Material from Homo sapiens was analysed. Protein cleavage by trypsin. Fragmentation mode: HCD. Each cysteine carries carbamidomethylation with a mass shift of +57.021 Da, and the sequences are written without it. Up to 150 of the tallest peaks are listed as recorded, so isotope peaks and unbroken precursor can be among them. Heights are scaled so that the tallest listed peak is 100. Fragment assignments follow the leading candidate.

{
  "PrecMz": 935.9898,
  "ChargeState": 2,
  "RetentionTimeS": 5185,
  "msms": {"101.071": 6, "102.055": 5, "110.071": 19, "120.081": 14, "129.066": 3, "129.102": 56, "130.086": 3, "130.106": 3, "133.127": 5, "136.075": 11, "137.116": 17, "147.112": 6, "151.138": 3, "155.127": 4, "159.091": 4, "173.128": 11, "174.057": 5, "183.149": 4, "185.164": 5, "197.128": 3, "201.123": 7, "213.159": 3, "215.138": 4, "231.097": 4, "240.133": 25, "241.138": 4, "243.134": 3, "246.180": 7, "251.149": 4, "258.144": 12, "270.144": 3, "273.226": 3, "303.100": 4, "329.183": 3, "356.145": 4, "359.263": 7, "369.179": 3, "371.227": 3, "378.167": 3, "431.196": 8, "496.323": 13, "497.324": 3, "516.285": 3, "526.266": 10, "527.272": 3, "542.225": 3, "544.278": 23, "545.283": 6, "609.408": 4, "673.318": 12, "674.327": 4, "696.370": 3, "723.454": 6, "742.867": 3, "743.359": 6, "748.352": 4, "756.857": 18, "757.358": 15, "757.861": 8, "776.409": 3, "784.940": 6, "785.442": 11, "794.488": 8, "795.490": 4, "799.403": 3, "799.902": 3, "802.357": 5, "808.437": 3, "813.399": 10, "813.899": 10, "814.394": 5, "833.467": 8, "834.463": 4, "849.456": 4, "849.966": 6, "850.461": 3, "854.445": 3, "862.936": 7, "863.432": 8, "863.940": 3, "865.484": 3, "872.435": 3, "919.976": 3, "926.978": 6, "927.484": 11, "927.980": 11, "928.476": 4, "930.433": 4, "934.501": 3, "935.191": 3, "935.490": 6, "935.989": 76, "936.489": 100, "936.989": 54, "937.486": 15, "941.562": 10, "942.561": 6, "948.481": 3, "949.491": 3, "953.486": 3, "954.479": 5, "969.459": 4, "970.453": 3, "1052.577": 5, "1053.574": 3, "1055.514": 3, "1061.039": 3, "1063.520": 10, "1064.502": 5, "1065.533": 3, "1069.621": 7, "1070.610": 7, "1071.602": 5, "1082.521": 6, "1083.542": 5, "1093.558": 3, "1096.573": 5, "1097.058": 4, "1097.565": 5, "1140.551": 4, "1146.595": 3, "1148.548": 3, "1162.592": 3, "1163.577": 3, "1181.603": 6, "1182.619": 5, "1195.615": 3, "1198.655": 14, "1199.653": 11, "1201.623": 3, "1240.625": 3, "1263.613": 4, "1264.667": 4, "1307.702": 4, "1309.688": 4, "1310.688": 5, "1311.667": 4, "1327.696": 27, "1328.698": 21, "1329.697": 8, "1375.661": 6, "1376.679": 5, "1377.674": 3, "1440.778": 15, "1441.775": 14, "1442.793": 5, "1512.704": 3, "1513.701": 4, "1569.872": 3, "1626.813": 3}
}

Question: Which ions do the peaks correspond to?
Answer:
ion	m/z
Imm-Q	101.071
Imm-E	102.055
Imm-H	110.071
Imm-F	120.081
y1-H2O	129.102
y1-NH3	130.086
y1-H2O isotope	130.106
y1	147.112
b1	174.057
internal IV-CO	185.164
internal IV	213.159
internal IE-CO	215.138
internal EK-H2O	240.133
internal EK-H2O isotope	241.138
internal IE	243.134
y2	246.180
internal LH	251.149
internal EK	258.144
b2	303.100
y3	359.263
internal EKI	371.227
b3	431.196
y4	496.323
y4 isotope	497.324
a4	516.285
b4-H2O	526.266
b4-H2O isotope	527.272
b4	544.278
b4 isotope	545.283
y5	609.408
b5	673.318
b5 isotope	674.327
y6	723.454
b12-NH3++	748.352
b12++	756.857
b12++ isotope	757.358
b12++ 2nd isotope	757.861
y13++	784.940
y13++ isotope	785.442
y7	794.488
y7 isotope	795.490
b6	802.357
b13++	813.399
b13++ isotope	813.899
b13++ 2nd isotope	814.394
y14++	849.456
b14++	862.936
b14++ isotope	863.432
b14++ 2nd isotope	863.940
prec-H2O++	926.978
prec-NH3++	927.484
prec-NH3++ isotope	927.980
prec-NH3++ 2nd isotope	928.476
b7	930.433
prec++	935.989
prec++ isotope	936.489
prec++ 2nd isotope	936.989
prec++ 3rd isotope	937.486
y8	941.562
y8 isotope	942.561
y9-NH3	1052.577
y9-NH3 isotope	1053.574
y9	1069.621
y10	1198.655
y10 isotope	1199.653
y11-H2O	1309.688
y11-NH3	1310.688
y11	1327.696
y11 isotope	1328.698
y11 2nd isotope	1329.697
b11	1375.661
y12	1440.778
y12 isotope	1441.775
b12	1512.704
b12 isotope	1513.701

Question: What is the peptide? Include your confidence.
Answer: (ac)-MEKIEEQFANLHIVK (99%)

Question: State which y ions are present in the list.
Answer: y1, y2, y3, y4, y5, y6, y7, y8, y9, y10, y11, y12, y13 and y14.